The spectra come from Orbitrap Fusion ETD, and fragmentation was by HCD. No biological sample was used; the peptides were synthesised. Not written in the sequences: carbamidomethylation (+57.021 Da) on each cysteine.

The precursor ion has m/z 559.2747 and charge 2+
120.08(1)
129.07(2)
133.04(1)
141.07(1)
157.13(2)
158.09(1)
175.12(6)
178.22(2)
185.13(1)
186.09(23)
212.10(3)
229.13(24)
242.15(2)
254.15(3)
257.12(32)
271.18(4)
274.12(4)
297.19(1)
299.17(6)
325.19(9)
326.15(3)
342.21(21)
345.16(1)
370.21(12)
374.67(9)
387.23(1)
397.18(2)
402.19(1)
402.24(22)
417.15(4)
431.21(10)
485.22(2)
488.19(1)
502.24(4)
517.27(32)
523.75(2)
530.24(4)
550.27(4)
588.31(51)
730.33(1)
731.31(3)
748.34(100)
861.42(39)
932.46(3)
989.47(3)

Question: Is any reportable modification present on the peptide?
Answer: Reportable modification: yes; deamidation on N8.

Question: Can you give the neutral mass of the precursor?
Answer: 1116.535 Da, found by subtracting 1.00728 from the m/z and multiplying the difference by 2.

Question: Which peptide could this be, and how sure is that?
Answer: AGGALCAN[Deamidated]GAVR
Probability: 99%
Not ruled out: -

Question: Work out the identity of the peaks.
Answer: 129.07 is b2; 133.04 is imm C(cam); 157.13 is internal AL-CO; 158.09 is a3; 175.12 is y1; 185.13 is internal AL; 186.09 is b3; 229.13 is a4; 242.15 is internal GAL; 257.12 is b4; 274.12 is internal LC; 299.17 is internal GGAL; 342.21 is a5; 345.16 is internal ALC; 370.21 is b5; 374.67 is y7 2+; 402.19 is internal GALC; 402.24 is y4; 431.21 is y8 2+; 502.24 is a6; 517.27 is y5; 523.75 is y11 2+; 530.24 is b6; 550.27 is prec-H2O 2+; 588.31 is y6; 731.31 is y7-NH3; 748.34 is y7; 861.42 is y8; 932.46 is y9

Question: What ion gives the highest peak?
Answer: m/z: 748.34 | Ion: y7 | Description: the last 7 residues (CANGAVR), charge 1+

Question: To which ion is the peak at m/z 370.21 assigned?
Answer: The signal at m/z 370.21 is annotated b5: the first 5 residues (AGGAL), charge 1+.

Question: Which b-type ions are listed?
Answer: b2, b3, b4, b5 and b6.

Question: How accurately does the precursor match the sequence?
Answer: The calculated m/z is 559.2746, so the error is +0.2 ppm.